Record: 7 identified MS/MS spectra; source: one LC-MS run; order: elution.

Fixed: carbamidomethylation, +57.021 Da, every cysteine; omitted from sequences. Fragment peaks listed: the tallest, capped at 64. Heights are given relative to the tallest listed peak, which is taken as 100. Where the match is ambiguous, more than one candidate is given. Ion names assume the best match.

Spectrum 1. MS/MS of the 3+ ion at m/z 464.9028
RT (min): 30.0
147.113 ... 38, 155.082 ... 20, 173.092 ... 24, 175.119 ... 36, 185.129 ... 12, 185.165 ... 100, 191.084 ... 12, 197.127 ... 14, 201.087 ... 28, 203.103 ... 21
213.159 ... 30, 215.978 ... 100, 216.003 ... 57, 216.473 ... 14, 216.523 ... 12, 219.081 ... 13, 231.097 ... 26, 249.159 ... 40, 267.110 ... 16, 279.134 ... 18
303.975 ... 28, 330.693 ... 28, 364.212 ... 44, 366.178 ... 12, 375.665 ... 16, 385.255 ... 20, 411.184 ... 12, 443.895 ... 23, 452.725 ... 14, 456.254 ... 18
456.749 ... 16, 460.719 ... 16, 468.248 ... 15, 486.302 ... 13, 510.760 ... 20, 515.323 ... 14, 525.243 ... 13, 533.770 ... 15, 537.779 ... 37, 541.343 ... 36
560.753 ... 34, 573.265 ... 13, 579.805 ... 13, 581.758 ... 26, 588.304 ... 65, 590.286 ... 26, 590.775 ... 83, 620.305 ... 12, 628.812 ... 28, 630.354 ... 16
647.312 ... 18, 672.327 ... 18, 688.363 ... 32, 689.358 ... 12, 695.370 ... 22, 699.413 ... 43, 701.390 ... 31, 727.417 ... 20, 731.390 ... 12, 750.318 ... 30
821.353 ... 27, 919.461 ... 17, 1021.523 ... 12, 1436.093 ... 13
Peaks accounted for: 147.11 y(1)+ +K | 468.25 y(4)+ +YGT | 695.37 y(6)+ +NL | 919.46 y(8)+ +SH | 510.76 y(9)++ +T | 590.78 y(10)++ +C | 647.31 y(11)++ +I | 213.16 b(2)+ +VI | 573.27 b(10)++ | 581.76 y(10)-H2O++ | 185.17 a(2)+
Candidate: VICTSHNLYGTK - 99%
Species: Bos taurus

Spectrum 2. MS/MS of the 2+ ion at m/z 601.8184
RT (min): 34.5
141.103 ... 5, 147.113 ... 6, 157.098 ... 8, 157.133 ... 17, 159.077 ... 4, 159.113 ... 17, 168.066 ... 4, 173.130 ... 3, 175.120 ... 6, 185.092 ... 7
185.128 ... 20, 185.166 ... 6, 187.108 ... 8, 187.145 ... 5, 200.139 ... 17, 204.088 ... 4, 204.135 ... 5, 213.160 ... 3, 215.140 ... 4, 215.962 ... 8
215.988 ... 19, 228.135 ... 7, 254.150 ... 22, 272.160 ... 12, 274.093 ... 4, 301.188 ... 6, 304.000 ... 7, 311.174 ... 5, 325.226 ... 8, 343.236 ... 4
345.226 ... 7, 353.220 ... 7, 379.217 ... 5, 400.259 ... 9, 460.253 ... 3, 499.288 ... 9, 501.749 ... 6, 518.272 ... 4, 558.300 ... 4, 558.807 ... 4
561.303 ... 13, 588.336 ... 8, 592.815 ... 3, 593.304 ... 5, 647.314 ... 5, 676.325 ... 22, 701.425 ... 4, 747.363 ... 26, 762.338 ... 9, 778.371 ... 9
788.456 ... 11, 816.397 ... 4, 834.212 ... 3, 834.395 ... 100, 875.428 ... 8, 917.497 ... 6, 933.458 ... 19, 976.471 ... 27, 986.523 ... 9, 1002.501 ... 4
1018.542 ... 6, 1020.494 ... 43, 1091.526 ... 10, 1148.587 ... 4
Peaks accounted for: 147.11 y(1)+ +K | 204.14 y(2)+ +G | 400.26 y(4)+ +PV | 588.34 y(6)+ +ST | 701.43 y(7)+ +I | 788.46 y(8)+ +S | 917.50 y(9)+ +E | 1018.54 y(10)+ +T | 558.30 y(11)++ +P | 185.09 b(2)+ +SP | 187.11 y(2)-NH3+ | 157.10 a(2)+ | 592.82 prec-H2O++ | 593.30 prec-NH3++ | 558.81 y(11)++ isotope
Candidate: SPTESISTPVGK - 90%
Species: Bos taurus
Probable co-eluting peptide: LASVSADTDVAR (2+, m/z 602.81): 175.12 y(1)+ | 185.13 b(2)+ | 272.16 b(3)+ | 345.23 y(3)+ | 460.25 y(4)+ | 561.30 y(5)+ | 676.33 y(6)+ | 747.36 y(7)+ | 834.40 y(8)+ | 1020.49 y(10)+

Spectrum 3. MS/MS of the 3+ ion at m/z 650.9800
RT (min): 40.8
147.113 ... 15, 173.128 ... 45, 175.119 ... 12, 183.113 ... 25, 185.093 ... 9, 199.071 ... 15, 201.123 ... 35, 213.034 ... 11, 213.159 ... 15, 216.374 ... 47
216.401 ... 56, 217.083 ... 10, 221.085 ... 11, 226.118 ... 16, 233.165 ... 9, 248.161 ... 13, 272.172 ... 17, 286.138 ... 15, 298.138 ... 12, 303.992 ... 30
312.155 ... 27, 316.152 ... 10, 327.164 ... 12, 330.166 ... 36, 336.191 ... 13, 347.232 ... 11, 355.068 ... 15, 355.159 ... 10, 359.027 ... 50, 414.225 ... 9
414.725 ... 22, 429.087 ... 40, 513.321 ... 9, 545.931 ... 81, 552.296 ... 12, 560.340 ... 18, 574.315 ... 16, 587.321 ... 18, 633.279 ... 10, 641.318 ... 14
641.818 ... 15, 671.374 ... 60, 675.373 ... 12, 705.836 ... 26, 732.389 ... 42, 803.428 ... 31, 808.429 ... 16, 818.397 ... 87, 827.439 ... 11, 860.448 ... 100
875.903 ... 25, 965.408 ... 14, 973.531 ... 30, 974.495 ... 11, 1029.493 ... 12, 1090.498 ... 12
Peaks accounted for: 147.11 y(1)+ +K | 574.32 y(6)+ | 671.37 y(7)+ +P | 336.19 y(7)++ | 808.43 y(8)+ +H | 641.32 y(12)++ | 705.84 y(13)++ +E | 818.40 y(15)++ +PQ | 545.93 y(15)+++ | 875.90 y(16)++ +D | 201.12 b(2)+ +VT | 316.15 b(3)+ +D | 183.11 b(2)-H2O+ | 298.14 b(3)-H2O+ | 173.13 a(2)+ | 355.16 int. PQE | 641.82 y(12)++ isotope
Candidate: VTDPQEAECLHPPVSSGK - 90%
Species: Bos taurus

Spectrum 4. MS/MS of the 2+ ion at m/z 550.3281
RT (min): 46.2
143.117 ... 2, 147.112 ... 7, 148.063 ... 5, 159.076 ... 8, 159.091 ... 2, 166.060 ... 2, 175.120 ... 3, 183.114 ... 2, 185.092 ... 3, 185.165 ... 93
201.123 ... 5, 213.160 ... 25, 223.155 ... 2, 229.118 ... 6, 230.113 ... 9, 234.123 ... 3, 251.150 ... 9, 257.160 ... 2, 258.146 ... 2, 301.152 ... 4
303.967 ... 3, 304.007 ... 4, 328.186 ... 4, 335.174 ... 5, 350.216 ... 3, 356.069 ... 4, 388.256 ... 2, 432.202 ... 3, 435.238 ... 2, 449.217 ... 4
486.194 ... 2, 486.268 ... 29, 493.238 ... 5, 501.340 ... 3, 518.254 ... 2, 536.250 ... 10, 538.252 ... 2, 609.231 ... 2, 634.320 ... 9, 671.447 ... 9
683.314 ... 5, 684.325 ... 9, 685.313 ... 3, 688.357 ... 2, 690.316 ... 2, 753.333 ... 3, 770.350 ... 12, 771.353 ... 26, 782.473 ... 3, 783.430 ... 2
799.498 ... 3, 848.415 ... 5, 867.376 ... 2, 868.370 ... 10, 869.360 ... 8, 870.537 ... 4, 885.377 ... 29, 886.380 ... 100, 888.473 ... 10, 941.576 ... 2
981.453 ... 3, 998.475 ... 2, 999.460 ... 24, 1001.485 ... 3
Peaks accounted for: 147.11 y(1)+ +K | 388.26 y(3)+ +LQ | 501.34 y(4)+ +L | 671.45 y(6)+ +GI | 799.50 y(7)+ +Q | 870.54 y(8)+ +A | 941.58 y(9)+ +A | 159.08 b(2)+ +TG | 230.11 b(3)+ +A | 301.15 b(4)+ +A | 257.16 y(2)-H2O+ | 258.15 y(2)-NH3+ | 782.47 y(7)-NH3+
Candidate: TGAAQGILLQK - 90%
Species: Bos taurus
Probable co-eluting peptide: VLDSFSNGMK (2+, m/z 549.27): 213.16 b(2)+ | 328.19 b(3)+ | 335.17 y(3)+ | 449.22 y(4)+ | 536.25 y(5)+ | 683.31 y(6)+ | 770.35 y(7)+ | 885.38 y(8)+

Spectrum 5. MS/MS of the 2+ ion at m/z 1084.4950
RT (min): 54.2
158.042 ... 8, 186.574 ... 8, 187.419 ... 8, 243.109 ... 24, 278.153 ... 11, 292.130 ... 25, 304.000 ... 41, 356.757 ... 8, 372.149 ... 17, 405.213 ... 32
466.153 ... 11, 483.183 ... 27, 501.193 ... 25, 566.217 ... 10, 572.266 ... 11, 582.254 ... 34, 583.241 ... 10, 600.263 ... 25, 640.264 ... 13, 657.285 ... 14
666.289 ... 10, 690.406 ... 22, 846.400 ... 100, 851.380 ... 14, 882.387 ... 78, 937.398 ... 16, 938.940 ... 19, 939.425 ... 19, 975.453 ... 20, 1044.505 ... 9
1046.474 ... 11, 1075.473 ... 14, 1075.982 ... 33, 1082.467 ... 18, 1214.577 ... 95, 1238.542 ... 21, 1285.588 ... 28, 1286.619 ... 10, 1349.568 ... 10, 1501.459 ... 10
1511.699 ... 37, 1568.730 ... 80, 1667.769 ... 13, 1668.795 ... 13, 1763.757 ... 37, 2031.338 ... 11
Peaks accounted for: 278.15 y(2)+ +MK | 846.40 y(7)+ | 975.45 y(8)+ +E | 1046.47 y(9)+ +A | 1214.58 y(11)+ +PA | 1285.59 y(12)+ +A | 1511.70 y(14)+ +PE | 1568.73 y(15)+ +G | 1667.77 y(16)+ +V | 501.19 b(4)+ | 600.26 b(5)+ +V | 657.29 b(6)+ +G | 483.18 b(4)-H2O+ | 582.25 b(5)-H2O+ | 583.24 b(5)-NH3+ | 640.26 b(6)-NH3+ | 937.40 b(9)-NH3+ | 572.27 a(5)+ | 1075.47 prec-H2O++ | 1075.98 prec-NH3++ | 243.11 int. NQ | 372.15 int. ENQ
Candidate: EENQVGPEAPAAEPQDLDMK - 90%
Species: Bos taurus

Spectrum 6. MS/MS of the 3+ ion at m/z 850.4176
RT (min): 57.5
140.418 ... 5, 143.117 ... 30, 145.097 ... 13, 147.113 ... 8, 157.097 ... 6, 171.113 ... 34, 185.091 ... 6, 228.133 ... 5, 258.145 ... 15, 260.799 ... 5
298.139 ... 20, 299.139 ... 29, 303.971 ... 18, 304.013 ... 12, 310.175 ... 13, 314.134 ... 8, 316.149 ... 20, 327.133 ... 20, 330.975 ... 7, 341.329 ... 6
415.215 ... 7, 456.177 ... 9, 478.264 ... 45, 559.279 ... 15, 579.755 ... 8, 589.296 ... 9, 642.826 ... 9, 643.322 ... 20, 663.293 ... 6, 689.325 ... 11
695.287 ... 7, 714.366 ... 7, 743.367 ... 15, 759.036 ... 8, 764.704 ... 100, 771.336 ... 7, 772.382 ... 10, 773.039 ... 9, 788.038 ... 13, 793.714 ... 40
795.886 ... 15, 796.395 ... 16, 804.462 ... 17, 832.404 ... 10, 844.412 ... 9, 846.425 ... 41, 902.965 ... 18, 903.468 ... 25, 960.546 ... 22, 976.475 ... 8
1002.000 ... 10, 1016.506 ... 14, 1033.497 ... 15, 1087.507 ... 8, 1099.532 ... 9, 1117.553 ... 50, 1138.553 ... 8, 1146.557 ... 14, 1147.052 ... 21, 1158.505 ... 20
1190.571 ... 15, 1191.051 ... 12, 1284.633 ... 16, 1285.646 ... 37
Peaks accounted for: 147.11 y(1)+ +K | 310.18 y(2)+ +Y | 478.26 y(4)+ +PA | 804.46 y(7)+ +VVQ | 960.55 y(9)+ +GV | 714.37 y(13)++ | 795.89 y(14)++ +Y | 846.43 y(15)++ +T | 902.97 y(16)++ +I | 976.48 y(17)++ +M[+15.9949] | 1033.50 y(18)++ +N | 1146.56 y(20)++ +PE | 764.70 y(20)+++ | 793.71 y(21)+++ +S | 171.11 b(2)+ +AV | 258.15 b(3)+ +S | 589.30 y(5)-NH3+ | 143.12 a(2)+ | 844.41 prec-H2O+++ | 314.13 int. SPE | 903.47 y(16)++ isotope | 1147.05 y(20)++ isotope
Candidate: AVSPENM[+15.9949]ITYSENHGVVVQPAYK - 99%
Species: Bos taurus

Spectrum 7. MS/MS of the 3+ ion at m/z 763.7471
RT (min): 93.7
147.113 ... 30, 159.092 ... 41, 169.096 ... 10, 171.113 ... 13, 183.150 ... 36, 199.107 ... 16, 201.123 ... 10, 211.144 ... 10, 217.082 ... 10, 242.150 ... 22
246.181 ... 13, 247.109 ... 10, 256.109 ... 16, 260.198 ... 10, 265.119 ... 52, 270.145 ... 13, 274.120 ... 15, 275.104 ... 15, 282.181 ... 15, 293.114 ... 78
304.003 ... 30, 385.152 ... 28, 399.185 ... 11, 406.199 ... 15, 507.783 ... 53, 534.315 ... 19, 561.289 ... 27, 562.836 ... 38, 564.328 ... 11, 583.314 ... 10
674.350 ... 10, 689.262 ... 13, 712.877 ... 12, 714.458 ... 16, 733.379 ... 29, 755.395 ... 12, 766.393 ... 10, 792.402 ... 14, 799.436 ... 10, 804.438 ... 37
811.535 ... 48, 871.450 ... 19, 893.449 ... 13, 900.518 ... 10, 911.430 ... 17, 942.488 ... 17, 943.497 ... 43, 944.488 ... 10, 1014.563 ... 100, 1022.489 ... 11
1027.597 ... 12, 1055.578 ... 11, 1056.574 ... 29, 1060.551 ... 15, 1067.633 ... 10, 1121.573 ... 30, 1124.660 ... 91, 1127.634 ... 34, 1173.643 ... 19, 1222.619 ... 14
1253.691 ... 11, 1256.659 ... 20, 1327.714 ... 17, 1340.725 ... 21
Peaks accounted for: 147.11 y(1)+ +K | 714.46 y(7)+ | 1067.63 y(10)+ +PQQ | 534.32 y(10)++ | 583.31 b(5)+ | 893.45 b(7)+ +YF | 1121.57 b(9)+ +LD | 561.29 b(9)++ | 1222.62 b(10)+ +T | 942.49 b(17)-H2O++
Candidate: ITDPRYFLDTPQQAAAILQK - 90%
Species: Bos taurus

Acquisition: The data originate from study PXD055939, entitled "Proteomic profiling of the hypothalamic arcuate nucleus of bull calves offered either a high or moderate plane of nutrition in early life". The sample is from Bos taurus. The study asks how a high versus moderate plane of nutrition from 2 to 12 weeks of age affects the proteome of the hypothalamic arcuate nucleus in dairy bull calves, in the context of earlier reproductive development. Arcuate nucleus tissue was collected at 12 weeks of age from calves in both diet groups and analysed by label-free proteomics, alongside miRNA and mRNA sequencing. Sample conditions: material: hypothalamic arcuate nucleus. Cleaved with trypsin. Recorded with HCD fragmentation (instrument: Q Exactive HF).